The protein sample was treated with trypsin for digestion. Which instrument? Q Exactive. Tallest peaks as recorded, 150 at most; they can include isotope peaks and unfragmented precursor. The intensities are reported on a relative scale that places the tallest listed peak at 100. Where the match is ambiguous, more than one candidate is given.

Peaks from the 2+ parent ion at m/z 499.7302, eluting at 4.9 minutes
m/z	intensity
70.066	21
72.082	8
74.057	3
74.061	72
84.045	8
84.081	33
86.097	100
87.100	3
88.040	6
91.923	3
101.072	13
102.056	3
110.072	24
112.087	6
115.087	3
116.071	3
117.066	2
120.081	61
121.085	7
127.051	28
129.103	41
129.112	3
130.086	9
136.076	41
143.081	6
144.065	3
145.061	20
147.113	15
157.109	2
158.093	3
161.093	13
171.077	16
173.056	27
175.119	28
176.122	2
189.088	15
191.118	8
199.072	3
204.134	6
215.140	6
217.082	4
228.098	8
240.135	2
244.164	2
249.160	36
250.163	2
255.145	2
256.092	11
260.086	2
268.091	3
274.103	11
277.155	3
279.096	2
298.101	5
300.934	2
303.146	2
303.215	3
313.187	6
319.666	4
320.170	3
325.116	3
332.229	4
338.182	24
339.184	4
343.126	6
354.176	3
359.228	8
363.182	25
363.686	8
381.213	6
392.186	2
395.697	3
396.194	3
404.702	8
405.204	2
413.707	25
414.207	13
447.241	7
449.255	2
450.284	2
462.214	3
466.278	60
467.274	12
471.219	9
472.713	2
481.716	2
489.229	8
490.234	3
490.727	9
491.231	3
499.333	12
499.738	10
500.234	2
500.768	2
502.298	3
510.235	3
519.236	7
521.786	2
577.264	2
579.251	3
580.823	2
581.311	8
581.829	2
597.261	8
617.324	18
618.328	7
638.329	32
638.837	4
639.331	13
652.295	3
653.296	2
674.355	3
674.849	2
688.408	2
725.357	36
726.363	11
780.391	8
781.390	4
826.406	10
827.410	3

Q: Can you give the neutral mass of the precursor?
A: 997.446 Da, where the mass equals 2 times (m/z − 1.00728).

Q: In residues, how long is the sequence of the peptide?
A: Number of residues: 9.

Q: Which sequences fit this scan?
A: GDTSGDYRK 0.99

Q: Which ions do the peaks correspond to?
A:
immonium T	74.061
immonium K-NH3	84.081
immonium D	88.040
immonium R-NH3	112.087
y1-H2O	129.103
immonium R	129.112
y1-NH3	130.086
immonium Y	136.076
a2	145.061
y1	147.113
b2	173.056
b3-H2O	256.092
internal-SGD	260.086
b3	274.103
y2	303.215
y5++	319.666
y5++ M+1	320.170
b4-H2O	343.126
y6-H2O++	354.176
y6++	363.182
y6++ M+1	363.686
y7-H2O++	404.702
y7-H2O++ M+1	405.204
y7++	413.707
y7++ M+1	414.207
y3-NH3	449.255
y8-H2O++	462.214
y3	466.278
y8++	471.219
parent-H2O++	490.727
parent-H2O++ M+1	491.231
y4	581.311
y5	638.329
y5 M+1	639.331
y6	725.357
y6 M+1	726.363
y7	826.406
y7 M+1	827.410

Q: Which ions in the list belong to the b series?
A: b2 and b3.

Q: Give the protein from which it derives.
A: Annexin A11 (Anxa11, P97384), residues 485 to 493; number of other genes with the same peptide: 1.

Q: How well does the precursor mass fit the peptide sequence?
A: The m/z should be 499.7305 in theory, so the error is -0.6 ppm.